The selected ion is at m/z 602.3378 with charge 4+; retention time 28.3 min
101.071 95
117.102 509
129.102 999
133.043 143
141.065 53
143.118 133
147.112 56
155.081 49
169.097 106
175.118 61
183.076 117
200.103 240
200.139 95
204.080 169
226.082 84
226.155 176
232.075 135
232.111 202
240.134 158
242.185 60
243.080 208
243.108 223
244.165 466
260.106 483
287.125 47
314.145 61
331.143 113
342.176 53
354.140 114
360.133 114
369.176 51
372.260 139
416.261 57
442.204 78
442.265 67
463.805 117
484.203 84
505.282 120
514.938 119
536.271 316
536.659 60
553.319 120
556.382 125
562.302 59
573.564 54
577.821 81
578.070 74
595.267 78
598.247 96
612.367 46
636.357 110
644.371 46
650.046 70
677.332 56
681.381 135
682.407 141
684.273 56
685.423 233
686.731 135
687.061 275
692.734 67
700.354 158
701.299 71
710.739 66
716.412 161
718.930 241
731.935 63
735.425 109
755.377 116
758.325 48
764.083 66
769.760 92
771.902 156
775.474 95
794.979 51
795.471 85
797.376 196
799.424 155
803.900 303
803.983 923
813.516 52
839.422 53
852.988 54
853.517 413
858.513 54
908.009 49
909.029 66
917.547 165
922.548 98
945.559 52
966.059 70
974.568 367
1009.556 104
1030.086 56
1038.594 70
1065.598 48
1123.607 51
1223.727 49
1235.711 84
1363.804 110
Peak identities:
101.071,imm(Q)
129.102,y1-H2O
133.043,imm(C(cam))
147.112,y1
226.155,y2-H2O
232.111,a2
244.165,y2
260.106,b2
314.145,int. AQN
331.143,b3
342.176,int. NQV
360.133,int. C(cam)AQ
372.260,y3
442.204,int. AQNQ
442.265,int. AELK
463.805,y8 2+
556.382,y5
612.367,y11 2+
650.046,y18 3+
684.273,b6-NH3
685.423,y6
692.734,y19 3+
701.299,b6
716.412,y20 3+
718.930,y13 2+
769.760,y21 3+
775.474,y14 2+
794.979,y15-H2O 2+
795.471,y15-NH3 2+
803.983,y15 2+
813.516,y7
853.517,y16 2+
909.029,y17-NH3 2+
917.547,y17 2+
966.059,y18-NH3 2+
974.568,y18 2+
1030.086,y19-NH3 2+
1038.594,y19 2+
1065.598,y20-NH3 2+
1223.727,y11
Matches:
  VC(cam)AQNQVGIGRPAELKEAIKPK: secure, 99%
Modifications: carbamidomethylation on C2
Elemental formula: C104H180N32O31S
Calculated monoisotopic mass: 2405.3213 Da
Share of listed intensity explained: 50%
Bonds covered: 17 of 21
Source protein: Titin (TTN, Q8WZ42)
Position in protein: 19504-19525
Species: Homo sapiens

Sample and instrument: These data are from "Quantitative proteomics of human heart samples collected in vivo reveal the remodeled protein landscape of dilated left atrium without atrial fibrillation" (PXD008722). Material from Homo sapiens was analysed. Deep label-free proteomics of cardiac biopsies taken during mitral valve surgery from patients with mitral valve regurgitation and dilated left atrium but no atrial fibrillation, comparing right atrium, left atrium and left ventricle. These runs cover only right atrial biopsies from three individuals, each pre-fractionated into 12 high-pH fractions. Experimental condition: material: right atrium biopsy; clinical group: mitral valve regurgitation; fraction: 11. Proteins were digested with trypsin. Acquisition: HCD on Q Exactive.